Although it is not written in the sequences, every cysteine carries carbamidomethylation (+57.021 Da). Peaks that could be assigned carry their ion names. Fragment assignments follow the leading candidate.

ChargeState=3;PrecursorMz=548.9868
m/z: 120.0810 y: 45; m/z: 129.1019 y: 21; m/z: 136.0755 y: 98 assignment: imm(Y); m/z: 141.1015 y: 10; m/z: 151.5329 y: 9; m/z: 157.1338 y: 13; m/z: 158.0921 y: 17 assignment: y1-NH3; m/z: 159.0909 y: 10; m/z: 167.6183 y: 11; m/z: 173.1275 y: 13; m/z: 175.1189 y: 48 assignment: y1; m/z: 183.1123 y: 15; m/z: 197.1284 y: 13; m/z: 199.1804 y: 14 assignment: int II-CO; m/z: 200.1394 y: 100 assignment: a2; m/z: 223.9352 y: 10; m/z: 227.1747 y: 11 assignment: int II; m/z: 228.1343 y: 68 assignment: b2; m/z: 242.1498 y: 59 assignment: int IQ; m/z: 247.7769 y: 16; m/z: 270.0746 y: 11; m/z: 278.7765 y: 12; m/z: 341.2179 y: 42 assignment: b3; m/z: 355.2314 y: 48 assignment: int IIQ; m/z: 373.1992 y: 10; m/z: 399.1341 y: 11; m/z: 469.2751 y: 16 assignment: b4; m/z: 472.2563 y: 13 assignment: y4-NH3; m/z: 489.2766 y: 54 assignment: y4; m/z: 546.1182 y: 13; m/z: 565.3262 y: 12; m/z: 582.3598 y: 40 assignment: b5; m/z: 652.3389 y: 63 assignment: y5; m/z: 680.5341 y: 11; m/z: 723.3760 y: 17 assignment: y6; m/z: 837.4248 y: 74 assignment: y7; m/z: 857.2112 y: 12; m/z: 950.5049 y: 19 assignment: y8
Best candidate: NIIQLIINAYNSIR (very strong)
Formula: C74H125N21O21
Calculated mass: 1643.9359 Da
Error: +1.6 ppm
Share of listed intensity explained: 74%
Protein match: Integrin beta-5 (ITGB5, P18084)
Organism: Homo sapiens
Order not fixed by the main ion series: N1-I2, N11-I13

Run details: Sampled organism(s): Homo sapiens. Experimental condition: strain: RT-112; material: cultured cells; genotype: empty vector control; health: urothelial carcinoma; medium: DMEM GlutaMAX with 10% fetal calf serum. The protease here was trypsin. Mass spectrometer: Q Exactive. Fragmentation method: HCD.